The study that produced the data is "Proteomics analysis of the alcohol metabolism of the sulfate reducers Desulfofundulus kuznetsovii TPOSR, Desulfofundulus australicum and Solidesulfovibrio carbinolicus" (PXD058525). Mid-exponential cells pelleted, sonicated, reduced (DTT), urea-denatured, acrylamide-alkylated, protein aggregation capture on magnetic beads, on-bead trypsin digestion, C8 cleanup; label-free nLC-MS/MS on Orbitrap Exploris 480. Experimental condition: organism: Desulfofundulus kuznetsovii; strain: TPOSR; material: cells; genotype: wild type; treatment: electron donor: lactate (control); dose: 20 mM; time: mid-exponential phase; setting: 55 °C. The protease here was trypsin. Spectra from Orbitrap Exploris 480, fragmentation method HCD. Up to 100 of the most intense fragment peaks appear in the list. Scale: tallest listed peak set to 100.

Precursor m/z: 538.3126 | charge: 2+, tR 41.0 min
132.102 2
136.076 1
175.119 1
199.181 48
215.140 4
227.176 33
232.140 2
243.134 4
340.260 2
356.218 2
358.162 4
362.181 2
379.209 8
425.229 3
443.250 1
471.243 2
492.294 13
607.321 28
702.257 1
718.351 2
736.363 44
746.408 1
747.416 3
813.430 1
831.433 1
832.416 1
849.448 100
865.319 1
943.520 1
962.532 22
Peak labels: 175.119 = y1 +R; 232.140 = y2 +G; 379.209 = y3 +F; 492.294 = y4 +I; 607.321 = y5 +D; 736.363 = y6 +E; 849.448 = y7 +L; 425.229 = y7^2; 962.532 = y8 +L; 227.176 = b2 +LL; 340.260 = b3 +L; 362.181 = y3-NH3; 718.351 = y6-H2O; 831.433 = y7-H2O; 832.416 = y7-NH3; 199.181 = a2; 215.140 = int(LE-CO); 243.134 = int(LE); 356.218 = int(LLE); 358.162 = int(LED); 471.243 = int(LLED)
Top candidate: LLLEDIFGR (0.50) / ILLEDIFGR (0.50)